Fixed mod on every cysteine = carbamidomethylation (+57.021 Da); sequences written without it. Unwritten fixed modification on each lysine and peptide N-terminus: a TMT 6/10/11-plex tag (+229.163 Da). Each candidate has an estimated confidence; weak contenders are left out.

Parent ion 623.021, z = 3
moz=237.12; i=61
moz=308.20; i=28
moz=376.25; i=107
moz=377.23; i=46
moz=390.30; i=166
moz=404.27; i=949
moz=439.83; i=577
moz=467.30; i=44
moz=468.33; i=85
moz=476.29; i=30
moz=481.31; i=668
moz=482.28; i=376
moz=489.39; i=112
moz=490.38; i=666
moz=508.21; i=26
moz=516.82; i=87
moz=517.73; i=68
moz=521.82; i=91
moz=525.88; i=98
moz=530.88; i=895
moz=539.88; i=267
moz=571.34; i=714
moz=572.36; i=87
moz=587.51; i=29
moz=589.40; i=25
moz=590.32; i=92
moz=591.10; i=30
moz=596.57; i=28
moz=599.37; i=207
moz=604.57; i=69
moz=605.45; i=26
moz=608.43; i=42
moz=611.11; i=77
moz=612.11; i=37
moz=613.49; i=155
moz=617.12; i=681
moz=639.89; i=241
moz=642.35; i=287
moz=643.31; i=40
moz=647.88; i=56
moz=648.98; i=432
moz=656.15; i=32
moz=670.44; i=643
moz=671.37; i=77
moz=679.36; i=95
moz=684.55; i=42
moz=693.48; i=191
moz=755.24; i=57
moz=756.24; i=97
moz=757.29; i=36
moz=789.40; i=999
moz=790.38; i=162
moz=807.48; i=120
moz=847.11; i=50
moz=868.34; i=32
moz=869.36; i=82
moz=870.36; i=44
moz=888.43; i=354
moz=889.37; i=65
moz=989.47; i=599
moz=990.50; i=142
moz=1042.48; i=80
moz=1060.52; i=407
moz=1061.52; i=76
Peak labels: 482.28 is y4 | 642.35 is y5 | 789.40 is y6 | 888.43 is y7 | 989.47 is y8 | 1060.52 is y9 | 530.88 is y9++ | 599.37 is y10++ | 648.98 is y11++ | 571.34 is b3 | 670.44 is b4 | 807.48 is b5 | 404.27 is b5++ | 439.83 is b6++ | 490.38 is b7++ | 539.88 is b8++ | 613.49 is b9++ | 693.48 is b10++ | 847.11 is b13++ | 1042.48 is y9-H2O | 521.82 is y9-H2O++ | 590.32 is y10-H2O++ | 639.89 is y11-H2O++ | 481.31 is b7-H2O++ | 617.12 is precursor-H2O+++ | 572.36 is b3 isotope | 643.31 is y5 isotope | 671.37 is b4 isotope | 889.37 is y7 isotope | 990.50 is y8 isotope | 1061.52 is y9 isotope
What it could be:
1. VLEVHATVFCPPLR | confident
Matched intensity: 85% | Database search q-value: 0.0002 | Order taken from the database: V1-E3, P11-L13

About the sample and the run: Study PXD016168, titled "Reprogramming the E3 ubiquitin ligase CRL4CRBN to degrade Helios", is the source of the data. Taxonomy: Homo sapiens. Proteins were proteolysed with trypsin. Run on Orbitrap Fusion Lumos, fragmented with CID. MS2 resolution: low (0.5 m/z tolerance).